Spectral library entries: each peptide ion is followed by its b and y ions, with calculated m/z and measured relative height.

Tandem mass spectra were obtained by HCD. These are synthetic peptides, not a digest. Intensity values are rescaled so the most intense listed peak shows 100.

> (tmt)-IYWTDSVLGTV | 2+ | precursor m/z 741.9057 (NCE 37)
118.086	10 = y1
219.134	21 = y2
276.155	4 = y3
343.254	30 = b1
506.318	33 = b2
692.397	40 = b3
793.445	18 = b4
908.472	67 = b5
977.494	60 = y9
995.504	100 = b6
1094.572	43 = b7
1207.656	11 = b8
1264.677	7 = b9

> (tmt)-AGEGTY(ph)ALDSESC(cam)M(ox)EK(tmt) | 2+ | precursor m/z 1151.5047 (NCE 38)
301.207	59 = b1
358.229	38 = b2
376.276	91 = y1
487.271	100 = b3
505.318	37 = y2
544.293	33 = b4
645.341	36 = b5
812.384	4 = y4
888.370	24 = b6
899.416	9 = y5
959.407	23 = b7
1072.491	19 = b8
1115.491	19 = y7
1187.518	56 = b9
1230.518	7 = y8
1274.550	4 = b10
1403.593	7 = b11

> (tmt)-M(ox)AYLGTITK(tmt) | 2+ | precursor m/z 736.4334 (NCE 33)
376.276	49 = y1
377.206	34 = b1
448.243	22 = b2
477.323	52 = y2
590.407	26 = y3
611.306	29 = b3
691.455	23 = y4
724.390	25 = b4
748.477	100 = y5
781.412	7 = b5
861.561	49 = y6
882.459	12 = b6
995.543	8 = b7
1024.624	37 = y7
1095.661	35 = y8

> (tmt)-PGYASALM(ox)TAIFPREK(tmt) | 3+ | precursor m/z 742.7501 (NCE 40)
331.213	6 = y3(2+)
376.276	100 = y1
384.244	23 = b2
453.274	3 = y5(2+)
505.318	22 = y2
509.816	6 = y6(2+)
545.335	47 = y7(2+)
547.308	28 = b3
595.858	11 = y8(2+)
618.345	26 = b4
705.377	31 = b5
758.472	29 = y4
776.414	66 = b6
889.498	50 = b7
905.541	22 = y5
1018.625	16 = y6
1089.662	18 = y7
1190.709	22 = y8
1850.967	6 = b15

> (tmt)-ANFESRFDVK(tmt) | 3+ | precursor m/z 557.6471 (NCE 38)
301.207	10 = b1
369.223	1 = y4(2+)
376.276	33 = y1
415.250	17 = b2
447.274	2 = y5(2+)
467.751	17 = b6(2+)
475.344	57 = y2
490.790	100 = y6(2+)
541.285	3 = b7(2+)
562.319	22 = b3
590.371	20 = y3
598.799	58 = b8(2+)
628.845	3 = y8(2+)
648.333	3 = b9(2+)
685.867	8 = y9(2+)
691.361	39 = b4
737.440	17 = y4
778.393	4 = b5

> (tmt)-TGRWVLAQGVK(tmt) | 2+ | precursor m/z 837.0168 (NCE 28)
331.218	8 = b1
376.276	100 = y1
388.239	4 = b2
475.344	10 = y2
507.308	3 = b7(2+)
532.366	37 = y3
544.340	30 = b3
571.338	3 = b8(2+)
599.848	17 = b9(2+)
643.401	12 = y9(2+)
649.383	8 = b10(2+)
660.424	19 = y4
671.911	5 = y10(2+)
730.420	9 = b4
731.461	32 = y5
829.488	12 = b5
844.545	23 = y6
942.572	14 = b6
943.614	16 = y7
1013.609	14 = b7
1129.693	26 = y8
1141.668	13 = b8
1198.689	14 = b9
1297.758	25 = b10
1342.816	6 = y10

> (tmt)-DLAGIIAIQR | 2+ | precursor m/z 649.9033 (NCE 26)
175.119	100 = y1
303.178	12 = y2
345.197	98 = b1
458.281	55 = b2
487.299	20 = y4
529.318	62 = b3
586.340	18 = b4
600.383	33 = y5
699.424	67 = b5
713.467	10 = y6
770.488	67 = y7
812.508	58 = b6
841.525	63 = y8
883.545	82 = b7
954.609	74 = y9
996.629	61 = b8
1124.688	63 = b9